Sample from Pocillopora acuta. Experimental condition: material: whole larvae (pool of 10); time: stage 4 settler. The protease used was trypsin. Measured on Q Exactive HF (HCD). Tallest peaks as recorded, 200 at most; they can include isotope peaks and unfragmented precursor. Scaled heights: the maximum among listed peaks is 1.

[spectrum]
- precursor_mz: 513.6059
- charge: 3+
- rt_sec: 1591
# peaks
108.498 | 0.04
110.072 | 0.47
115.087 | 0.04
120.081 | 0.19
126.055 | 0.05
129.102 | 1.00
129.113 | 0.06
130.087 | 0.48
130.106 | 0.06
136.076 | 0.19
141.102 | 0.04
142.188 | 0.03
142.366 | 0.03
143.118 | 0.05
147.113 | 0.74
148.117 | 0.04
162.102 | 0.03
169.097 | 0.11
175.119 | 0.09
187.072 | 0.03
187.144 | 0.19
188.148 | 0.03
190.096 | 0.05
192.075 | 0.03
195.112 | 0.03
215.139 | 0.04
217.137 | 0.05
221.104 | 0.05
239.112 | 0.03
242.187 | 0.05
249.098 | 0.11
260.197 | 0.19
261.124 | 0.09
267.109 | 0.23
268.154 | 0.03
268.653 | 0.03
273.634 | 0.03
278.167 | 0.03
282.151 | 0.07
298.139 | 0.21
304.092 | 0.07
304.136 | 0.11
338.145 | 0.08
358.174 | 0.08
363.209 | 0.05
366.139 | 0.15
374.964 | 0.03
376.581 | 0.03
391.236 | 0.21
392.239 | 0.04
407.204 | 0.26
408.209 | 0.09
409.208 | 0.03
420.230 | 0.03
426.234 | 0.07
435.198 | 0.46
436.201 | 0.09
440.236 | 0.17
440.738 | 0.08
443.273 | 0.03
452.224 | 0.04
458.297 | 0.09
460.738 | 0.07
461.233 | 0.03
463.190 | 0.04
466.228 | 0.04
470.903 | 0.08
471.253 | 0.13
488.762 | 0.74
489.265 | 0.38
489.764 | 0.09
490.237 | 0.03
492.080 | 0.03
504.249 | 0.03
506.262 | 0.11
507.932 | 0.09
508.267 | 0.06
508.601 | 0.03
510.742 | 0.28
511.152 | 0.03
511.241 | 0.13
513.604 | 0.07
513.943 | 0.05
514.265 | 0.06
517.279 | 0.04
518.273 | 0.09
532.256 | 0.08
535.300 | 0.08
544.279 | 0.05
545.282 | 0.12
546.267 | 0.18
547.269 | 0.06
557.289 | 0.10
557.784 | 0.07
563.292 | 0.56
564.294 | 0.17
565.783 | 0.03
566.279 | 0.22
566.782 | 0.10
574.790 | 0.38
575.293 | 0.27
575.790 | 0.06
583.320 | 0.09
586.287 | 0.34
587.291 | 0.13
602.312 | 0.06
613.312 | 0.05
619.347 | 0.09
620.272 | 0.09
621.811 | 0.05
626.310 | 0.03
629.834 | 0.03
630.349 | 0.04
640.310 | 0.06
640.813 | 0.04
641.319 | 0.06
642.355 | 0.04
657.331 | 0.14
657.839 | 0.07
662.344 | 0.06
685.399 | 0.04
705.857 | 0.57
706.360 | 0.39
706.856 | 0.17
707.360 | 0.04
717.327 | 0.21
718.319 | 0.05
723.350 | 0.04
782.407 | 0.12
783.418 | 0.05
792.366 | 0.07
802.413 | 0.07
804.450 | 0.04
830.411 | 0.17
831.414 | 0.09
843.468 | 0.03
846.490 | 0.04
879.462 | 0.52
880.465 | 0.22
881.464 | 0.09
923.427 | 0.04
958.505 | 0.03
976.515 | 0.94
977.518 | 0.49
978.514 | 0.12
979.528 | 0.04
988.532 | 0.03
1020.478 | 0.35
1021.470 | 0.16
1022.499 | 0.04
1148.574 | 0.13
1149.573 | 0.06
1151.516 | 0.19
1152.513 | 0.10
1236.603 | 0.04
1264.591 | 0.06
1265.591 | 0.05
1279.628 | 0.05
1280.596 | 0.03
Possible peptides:
* KPAEHPPYIDMIK, 0.99
Modified residues: none
Theoretical neutral mass: 1537.7963 Da
Precursor mass error: -0.3 ppm
Intensity explained: 72%
Bonds covered: 12 of 12
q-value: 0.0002
Protein: H15 domain-containing protein (PMEA_00006914, A0AAU9WG57)
Precursor neutral mass: 1537.796 Da
Residues the ladder does not order: none
Assignments:
* 147.113 = y1
* 260.197 = y2
* 391.236 = y3
* 506.262 = y4
* 619.347 = y5
* 782.407 = y6
* 879.462 = y7
* 440.236 = y7 2+
* 976.515 = y8
* 488.762 = y8 2+
* 557.289 = y9 2+
* 621.811 = y10 2+
* 657.331 = y11 2+
* 705.857 = y12 2+
* 426.234 = b4
* 563.292 = b5
* 282.151 = b5 2+
* 460.738 = b8 2+
* 517.279 = b9 2+
* 1148.574 = b10
* 574.790 = b10 2+
* 640.310 = b11 2+
* 129.102 = y1-H2O
* 130.087 = y1-NH3
* 242.187 = y2-H2O
* 958.505 = y8-H2O
* 545.282 = b5-H2O
* 546.267 = b5-NH3
* 273.634 = b5-NH3 2+
* 452.224 = b8-NH3 2+
* 565.783 = b10-H2O 2+
* 566.279 = b10-NH3 2+
* 535.300 = a5
* 507.932 = precursor-NH3 3+
* 513.604 = precursor 3+
* 141.102 = internal-PA-CO
* 169.097 = internal-PA
* 195.112 = internal-PP
* 239.112 = internal-EH-CO
* 249.098 = internal-EH-H2O
* 261.124 = internal-PY
* 267.109 = internal-EH
* 298.139 = internal-PAE
* 338.145 = internal-AEH
* 358.174 = internal-PPY
* 435.198 = internal-PAEH
* 586.287 = internal-PPYID
* 620.272 = internal-PYIDM
* 717.327 = internal-PPYIDM
* 110.072 = immonium H
* 136.076 = immonium Y
* 130.106 = y1-H2O iso1
* 148.117 = y1 iso1
* 392.239 = y3 iso1
* 436.201 = internal-PAEH iso1
* 440.738 = y7 2+ iso1
* 489.265 = y8 2+ iso1
* 489.764 = y8 2+ iso2
* 508.267 = precursor-NH3 3+ iso1
* 508.601 = precursor-NH3 3+ iso2
* 513.943 = precursor 3+ iso1
* 547.269 = b5-NH3 iso1
* 564.294 = b5 iso1
* 566.782 = b10-NH3 2+ iso1
* 575.293 = b10 2+ iso1
* 575.790 = b10 2+ iso2
* 587.291 = internal-PPYID iso1
* 640.813 = b11 2+ iso1
* 641.319 = b11 2+ iso2
* 657.839 = y11 2+ iso1
* 706.360 = y12 2+ iso1
* 706.856 = y12 2+ iso2
* 707.360 = y12 2+ iso3
* 880.465 = y7 iso1
* 881.464 = y7 iso2
* 977.518 = y8 iso1
* 978.514 = y8 iso2
* 1149.573 = b10 iso1